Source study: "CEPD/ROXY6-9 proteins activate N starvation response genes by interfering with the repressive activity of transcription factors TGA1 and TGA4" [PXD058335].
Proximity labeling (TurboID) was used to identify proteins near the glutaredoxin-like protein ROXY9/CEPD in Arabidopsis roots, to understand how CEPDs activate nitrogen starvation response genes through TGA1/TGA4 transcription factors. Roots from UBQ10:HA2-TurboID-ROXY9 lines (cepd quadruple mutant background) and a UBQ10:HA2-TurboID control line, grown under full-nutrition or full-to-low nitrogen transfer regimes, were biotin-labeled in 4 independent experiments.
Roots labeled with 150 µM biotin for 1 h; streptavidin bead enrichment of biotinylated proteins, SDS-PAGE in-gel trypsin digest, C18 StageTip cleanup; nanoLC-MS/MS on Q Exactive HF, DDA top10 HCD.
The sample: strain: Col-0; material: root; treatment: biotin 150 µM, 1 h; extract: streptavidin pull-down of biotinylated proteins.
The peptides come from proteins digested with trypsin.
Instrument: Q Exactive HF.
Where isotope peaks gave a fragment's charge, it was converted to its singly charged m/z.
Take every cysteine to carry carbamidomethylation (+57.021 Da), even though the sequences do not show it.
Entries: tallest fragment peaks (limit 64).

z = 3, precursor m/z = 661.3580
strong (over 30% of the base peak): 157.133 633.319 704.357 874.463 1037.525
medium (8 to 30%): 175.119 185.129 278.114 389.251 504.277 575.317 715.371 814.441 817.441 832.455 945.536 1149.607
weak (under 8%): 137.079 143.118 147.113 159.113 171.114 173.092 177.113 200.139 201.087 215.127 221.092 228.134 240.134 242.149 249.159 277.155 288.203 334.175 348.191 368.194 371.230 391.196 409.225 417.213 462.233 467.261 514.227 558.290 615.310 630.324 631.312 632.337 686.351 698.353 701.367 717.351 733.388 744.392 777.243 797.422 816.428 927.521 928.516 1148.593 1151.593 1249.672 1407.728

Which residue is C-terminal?
Arginine, written R.

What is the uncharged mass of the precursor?
(m/z − 1.00728) × 3 = 1981.052 Da.

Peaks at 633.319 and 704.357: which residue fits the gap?
Observed difference: 71.038. Matching residue: alanine (A). Residue mass: 71.037.

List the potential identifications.
AIYNLGTVLYGLAEDTLR, confident, 99%

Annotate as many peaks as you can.
143.12 internal LG-CO, 157.13 a2, 171.11 internal LG, 173.09 internal AE-CO, 175.12 y1, 185.13 b2, 200.14 internal NL-CO, 201.09 internal AE, 221.09 internal YG, 228.13 internal NL, 242.15 internal GLA, 249.16 internal IY-CO, 277.16 internal IY, 278.11 internal YN, 288.20 y2, 334.18 internal LYG, 348.19 b3, 371.23 internal LGTV, 389.25 y3, 391.20 internal IYN, 409.23 y7(2+), 462.23 b4, 504.28 y4, 558.29 b5-NH3, 575.32 b5, 615.31 b6-NH3, 632.34 b6, 633.32 y5, 686.35 y6-H2O, 704.36 y6, 715.37 b7-H2O, 733.39 b7, 814.44 b8-H2O, 817.44 y7, 832.46 b8, 874.46 y8, 927.52 b9-H2O, 928.52 b9-NH3, 945.54 b9, 1037.53 y9, 1148.59 b11-NH3, 1249.67 y11

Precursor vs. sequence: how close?
With a calculated m/z of 661.3580, the error comes to +0.1 ppm.

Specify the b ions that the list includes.
b2, b3, b4, b5, b6, b7, b8 and b9.